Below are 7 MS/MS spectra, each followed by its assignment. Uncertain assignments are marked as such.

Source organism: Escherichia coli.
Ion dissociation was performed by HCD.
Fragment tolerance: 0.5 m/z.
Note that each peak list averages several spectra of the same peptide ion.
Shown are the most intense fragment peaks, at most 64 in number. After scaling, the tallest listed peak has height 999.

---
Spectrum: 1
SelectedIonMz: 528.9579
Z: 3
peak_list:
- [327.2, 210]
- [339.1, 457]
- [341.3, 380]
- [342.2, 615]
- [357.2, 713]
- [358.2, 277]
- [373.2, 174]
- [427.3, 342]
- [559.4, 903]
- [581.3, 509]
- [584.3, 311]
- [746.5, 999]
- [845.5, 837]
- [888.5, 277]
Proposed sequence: ENLINLNSQAVLEK
Estimated probability: 0.90
Matched peaks: 339.1 (b3-H2O) | 357.2 (b3) | 559.4 (y5) | 584.3 (b5) | 888.5 (y8)

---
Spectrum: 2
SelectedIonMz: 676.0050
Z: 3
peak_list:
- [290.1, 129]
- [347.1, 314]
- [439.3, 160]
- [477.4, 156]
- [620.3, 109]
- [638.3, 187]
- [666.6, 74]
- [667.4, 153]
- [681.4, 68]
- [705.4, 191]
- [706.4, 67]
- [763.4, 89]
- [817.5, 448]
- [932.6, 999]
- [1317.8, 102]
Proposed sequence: GYC(cam)ADAASGQLDLNNPL(+6)IK
Estimated probability: 0.60
Matched peaks: 620.3 (b6-H2O) | 638.3 (b6) | 681.4 (a7) | 817.5 (y7) | 932.6 (y8) | 1317.8 (y12)

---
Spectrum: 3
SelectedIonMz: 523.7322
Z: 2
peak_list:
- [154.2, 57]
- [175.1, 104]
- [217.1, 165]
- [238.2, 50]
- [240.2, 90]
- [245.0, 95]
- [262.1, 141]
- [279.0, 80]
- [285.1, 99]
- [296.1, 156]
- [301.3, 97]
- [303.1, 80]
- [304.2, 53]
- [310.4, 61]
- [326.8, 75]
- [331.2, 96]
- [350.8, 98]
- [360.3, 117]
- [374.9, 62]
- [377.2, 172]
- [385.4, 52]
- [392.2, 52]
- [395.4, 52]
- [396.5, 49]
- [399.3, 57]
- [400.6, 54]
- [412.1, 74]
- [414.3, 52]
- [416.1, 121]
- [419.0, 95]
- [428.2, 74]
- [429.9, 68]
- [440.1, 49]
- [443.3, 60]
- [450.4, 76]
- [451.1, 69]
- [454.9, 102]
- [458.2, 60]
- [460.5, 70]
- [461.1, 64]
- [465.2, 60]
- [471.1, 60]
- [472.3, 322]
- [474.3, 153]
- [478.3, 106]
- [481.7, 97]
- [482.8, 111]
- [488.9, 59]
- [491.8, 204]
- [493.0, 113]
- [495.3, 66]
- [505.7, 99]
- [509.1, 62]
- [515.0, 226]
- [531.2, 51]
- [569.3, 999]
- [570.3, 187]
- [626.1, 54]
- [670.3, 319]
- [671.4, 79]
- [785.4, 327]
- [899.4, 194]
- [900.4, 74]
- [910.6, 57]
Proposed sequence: M(ox)NDTPPAER
Estimated probability: 0.99
Matched peaks: 175.1 (y1) | 245.0 (b2-NH3) | 262.1 (b2) | 285.1 (y5^2+) | 304.2 (y2) | 377.2 (b3) | 461.1 (b4-NH3) | 472.3 (y4) | 515.0 (precursor-H2O^2+) | 569.3 (y5) | 570.3 (y5 iso1) | 670.3 (y6) | 671.4 (y6 iso1) | 785.4 (y7) | 899.4 (y8) | 900.4 (y8 iso1)

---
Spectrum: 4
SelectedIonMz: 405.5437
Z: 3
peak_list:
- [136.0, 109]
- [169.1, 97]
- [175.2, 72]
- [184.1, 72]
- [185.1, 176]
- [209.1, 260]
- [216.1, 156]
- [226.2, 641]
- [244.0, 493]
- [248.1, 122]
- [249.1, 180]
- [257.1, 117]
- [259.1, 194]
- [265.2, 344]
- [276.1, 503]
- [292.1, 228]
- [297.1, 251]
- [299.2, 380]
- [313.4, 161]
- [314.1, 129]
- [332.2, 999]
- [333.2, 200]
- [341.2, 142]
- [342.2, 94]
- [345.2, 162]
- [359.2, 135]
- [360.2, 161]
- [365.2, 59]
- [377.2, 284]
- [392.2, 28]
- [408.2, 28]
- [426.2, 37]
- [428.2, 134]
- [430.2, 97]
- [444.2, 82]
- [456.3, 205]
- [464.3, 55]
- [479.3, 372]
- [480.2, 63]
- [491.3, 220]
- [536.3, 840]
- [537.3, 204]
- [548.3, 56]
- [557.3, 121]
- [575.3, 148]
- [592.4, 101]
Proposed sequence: KFTNTSGFANK
Estimated probability: 0.99
Matched peaks: 248.1 (a2) | 259.1 (b2-NH3) | 276.1 (b2) | 332.2 (y3) | 359.2 (b3-H2O) | 377.2 (b3) | 479.3 (y4) | 480.2 (y4 iso1) | 491.3 (b4) | 536.3 (y5) | 537.3 (y5 iso1) | 592.4 (b5)

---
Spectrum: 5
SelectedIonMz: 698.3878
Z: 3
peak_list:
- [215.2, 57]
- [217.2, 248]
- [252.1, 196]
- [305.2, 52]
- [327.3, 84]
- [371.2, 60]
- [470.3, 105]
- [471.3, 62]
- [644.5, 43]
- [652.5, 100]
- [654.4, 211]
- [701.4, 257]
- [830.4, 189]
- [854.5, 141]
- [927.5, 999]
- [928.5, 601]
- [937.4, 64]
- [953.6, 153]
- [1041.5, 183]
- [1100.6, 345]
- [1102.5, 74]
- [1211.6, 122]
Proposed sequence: AEIVQLDLGNLPEGALALEK
Estimated probability: 0.90
Matched peaks: 371.2 (y3-H2O) | 470.3 (b9^2+) | 644.5 (y6) | 654.4 (b6) | 701.4 (y7) | 830.4 (y8) | 854.5 (a8) | 927.5 (y9) | 928.5 (y9 iso1) | 1211.6 (y12)

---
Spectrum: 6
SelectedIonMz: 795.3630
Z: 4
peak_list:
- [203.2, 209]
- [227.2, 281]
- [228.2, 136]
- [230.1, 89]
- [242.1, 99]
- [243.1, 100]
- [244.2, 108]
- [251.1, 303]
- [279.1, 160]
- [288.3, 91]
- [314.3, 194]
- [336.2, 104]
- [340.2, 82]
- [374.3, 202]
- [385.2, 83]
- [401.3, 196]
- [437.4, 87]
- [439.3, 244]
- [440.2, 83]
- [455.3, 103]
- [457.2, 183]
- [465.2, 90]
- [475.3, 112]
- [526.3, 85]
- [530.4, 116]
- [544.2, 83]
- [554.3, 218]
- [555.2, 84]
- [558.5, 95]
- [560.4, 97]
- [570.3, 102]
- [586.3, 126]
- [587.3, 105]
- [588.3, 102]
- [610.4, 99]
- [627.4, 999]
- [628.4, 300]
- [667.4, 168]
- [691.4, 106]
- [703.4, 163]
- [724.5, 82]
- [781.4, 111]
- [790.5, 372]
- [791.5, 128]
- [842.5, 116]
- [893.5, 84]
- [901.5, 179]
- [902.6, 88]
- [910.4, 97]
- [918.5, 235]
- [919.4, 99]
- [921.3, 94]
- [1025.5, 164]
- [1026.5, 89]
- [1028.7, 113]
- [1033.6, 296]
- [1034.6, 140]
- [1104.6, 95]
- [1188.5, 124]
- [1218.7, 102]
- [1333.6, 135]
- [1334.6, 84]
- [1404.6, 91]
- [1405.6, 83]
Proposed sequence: INMSNLC(cam)SEILQVNSASEYDENLDYTR
Estimated probability: 0.90
Matched peaks: 439.3 (y3) | 440.2 (y3 iso1) | 554.3 (y4) | 555.2 (y4 iso1) | 560.4 (b5) | 667.4 (y5) | 781.4 (y6) | 790.5 (precursor-H2O^4+) | 910.4 (y7) | 1025.5 (y8) | 1026.5 (y8 iso1) | 1188.5 (y9) | 1404.6 (y11) | 1405.6 (y11 iso1)

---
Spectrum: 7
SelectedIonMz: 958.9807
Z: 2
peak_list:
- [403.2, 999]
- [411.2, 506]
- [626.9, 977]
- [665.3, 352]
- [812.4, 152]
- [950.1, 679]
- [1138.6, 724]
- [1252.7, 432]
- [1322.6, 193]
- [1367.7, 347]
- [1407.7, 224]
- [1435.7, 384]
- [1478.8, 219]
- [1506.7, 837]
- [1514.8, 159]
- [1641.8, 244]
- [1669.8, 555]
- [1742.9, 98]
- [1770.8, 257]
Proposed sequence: Q(pyro)YQFDFGLRPSIAYTK
Estimated probability: 0.99
Matched peaks: 403.2 (b3) | 411.2 (y3) | 626.9 (y11^2+) | 665.3 (b5) | 812.4 (b6) | 950.1 (precursor-H2O^2+) | 1138.6 (b9) | 1252.7 (y11) | 1322.6 (b11) | 1367.7 (y12) | 1407.7 (a12) | 1435.7 (b12) | 1478.8 (a13) | 1506.7 (b13) | 1514.8 (y13) | 1641.8 (a14) | 1669.8 (b14) | 1742.9 (a15) | 1770.8 (b15)